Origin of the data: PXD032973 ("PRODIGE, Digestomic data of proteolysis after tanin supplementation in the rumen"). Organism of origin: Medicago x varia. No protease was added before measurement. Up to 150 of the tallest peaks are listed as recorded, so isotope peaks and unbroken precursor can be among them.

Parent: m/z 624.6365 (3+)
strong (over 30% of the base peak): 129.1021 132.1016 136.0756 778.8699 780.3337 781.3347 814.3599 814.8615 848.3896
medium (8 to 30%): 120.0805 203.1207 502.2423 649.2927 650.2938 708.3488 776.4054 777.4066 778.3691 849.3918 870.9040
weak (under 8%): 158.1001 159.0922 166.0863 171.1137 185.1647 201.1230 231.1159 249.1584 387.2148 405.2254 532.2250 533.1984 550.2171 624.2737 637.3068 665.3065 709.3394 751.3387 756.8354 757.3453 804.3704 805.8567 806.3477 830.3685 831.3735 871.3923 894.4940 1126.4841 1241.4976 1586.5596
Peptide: MVRDYDPTTRYNDLL
Certainty: 0.99
Close rivals: nothing close
Chemical formula: C81H126N22O27S
Theoretical neutral mass: 1870.8883 Da
Error: -0.4 ppm
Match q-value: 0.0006
Neutral mass: 1870.888 Da
Fragment annotation: 132.1016 = y1; 231.1159 = b2; 387.2148 = b3; 502.2423 = b4; 665.3065 = b5; 780.3337 = b6; 814.3599 = b13^2+; 870.9040 = b14^2+; 203.1207 = a2; 637.3068 = a5; 136.0756 = Y immonium; 781.3347 = b6 M+1; 814.8615 = b13^2+ M+1